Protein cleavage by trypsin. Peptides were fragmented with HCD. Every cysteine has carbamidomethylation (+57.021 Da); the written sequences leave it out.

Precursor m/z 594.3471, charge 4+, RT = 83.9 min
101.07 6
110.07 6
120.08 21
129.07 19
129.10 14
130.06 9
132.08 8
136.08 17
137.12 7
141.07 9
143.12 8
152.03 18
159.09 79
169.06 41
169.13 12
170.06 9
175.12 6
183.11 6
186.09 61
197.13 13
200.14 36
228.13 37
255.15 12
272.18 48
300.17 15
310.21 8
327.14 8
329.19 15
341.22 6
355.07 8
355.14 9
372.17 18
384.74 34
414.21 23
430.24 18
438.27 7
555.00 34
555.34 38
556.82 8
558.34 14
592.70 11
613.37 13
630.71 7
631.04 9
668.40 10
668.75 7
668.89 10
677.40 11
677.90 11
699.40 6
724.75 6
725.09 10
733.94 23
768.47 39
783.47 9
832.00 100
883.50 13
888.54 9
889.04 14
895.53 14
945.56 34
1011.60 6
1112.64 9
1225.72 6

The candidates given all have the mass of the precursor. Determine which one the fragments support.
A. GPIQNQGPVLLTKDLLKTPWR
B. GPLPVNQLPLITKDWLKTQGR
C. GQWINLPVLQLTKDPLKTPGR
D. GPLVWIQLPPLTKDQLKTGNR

Pick C, GQWINLPVLQLTKDPLKTPGR. For the b and y ions, the match counts are 1 for A, 1 for B, 24 for C and 1 for D.

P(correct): 0.99
Peak annotations: 175.12 y1+ | 329.19 y3+ | 430.24 y4+ | 558.34 y5+ | 768.47 y7+ | 384.74 y7++ | 883.50 y8+ | 1011.60 y9+ | 1112.64 y10+ | 556.82 y10++ | 1225.72 y11+ | 613.37 y11++ | 677.40 y12++ | 733.94 y13++ | 783.47 y14++ | 832.00 y15++ | 555.00 y15+++ | 888.54 y16++ | 592.70 y16+++ | 945.56 y17++ | 630.71 y17+++ | 668.40 y18+++ | 186.09 b2+ | 372.17 b3+ | 668.89 y12-NH3++ | 169.06 b2-NH3+ | 355.14 b3-NH3+ | 169.13 int. PV-CO | 197.13 int. PV | 200.14 int. IN-CO | 228.13 int. IN | 272.18 int. WI-CO | 300.17 int. WI | 310.21 int. LPV | 341.22 int. INL | 414.21 int. WIN | 438.27 int. INLP | 101.07 imm Q | 159.09 imm W | 555.34 y15+++ isotope | 631.04 y17+++ isotope | 677.90 y12++ isotope | 889.04 y16++ isotope